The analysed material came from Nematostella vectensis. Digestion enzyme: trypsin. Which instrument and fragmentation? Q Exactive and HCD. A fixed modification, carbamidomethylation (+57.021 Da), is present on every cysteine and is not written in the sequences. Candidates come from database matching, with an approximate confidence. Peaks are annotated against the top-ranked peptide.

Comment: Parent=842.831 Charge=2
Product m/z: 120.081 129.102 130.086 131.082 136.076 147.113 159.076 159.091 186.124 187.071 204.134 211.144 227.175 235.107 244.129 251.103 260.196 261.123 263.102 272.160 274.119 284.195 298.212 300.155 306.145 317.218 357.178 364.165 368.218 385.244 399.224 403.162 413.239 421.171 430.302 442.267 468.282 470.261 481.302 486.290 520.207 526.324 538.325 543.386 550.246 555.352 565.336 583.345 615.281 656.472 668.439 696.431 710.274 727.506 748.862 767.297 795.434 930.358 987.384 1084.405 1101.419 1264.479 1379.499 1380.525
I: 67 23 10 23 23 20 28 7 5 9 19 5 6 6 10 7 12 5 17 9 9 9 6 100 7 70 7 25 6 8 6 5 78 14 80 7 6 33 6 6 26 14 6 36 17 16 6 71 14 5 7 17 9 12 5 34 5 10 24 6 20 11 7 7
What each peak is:
| m/z | ion |
|---|---|
| 120.08 | imm. F |
| 129.10 | y(1)-H2O |
| 130.09 | y(1)-NH3 |
| 131.08 | a(2) |
| 136.08 | imm. Y |
| 147.11 | y(1) |
| 159.08 | b(2) |
| 159.09 | imm. W |
| 186.12 | y(2)-H2O |
| 204.13 | y(2) |
| 306.15 | b(3) |
| 364.17 | y(3) |
| 403.16 | b(4)-H2O |
| 421.17 | b(4) |
| 550.25 | y(4) |
| 710.27 | y(5) |
| 767.30 | y(6) |
| 930.36 | y(7) |
| 987.38 | y(8) |
| 1084.41 | y(9)-NH3 |
| 1101.42 | y(9) |
| 1264.48 | y(10) |
Best hit: SAFDYNGYGCWCGK
Est. probability: 99%
Modified residues: only the fixed ones; Chemical formula: C74H97N19O23S2; Calculated mass: 1683.6446 Da; Cleavages seen: 12 of 13; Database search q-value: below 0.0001; Taxon: Nematostella vectensis; Measured neutral mass: 1683.647 Da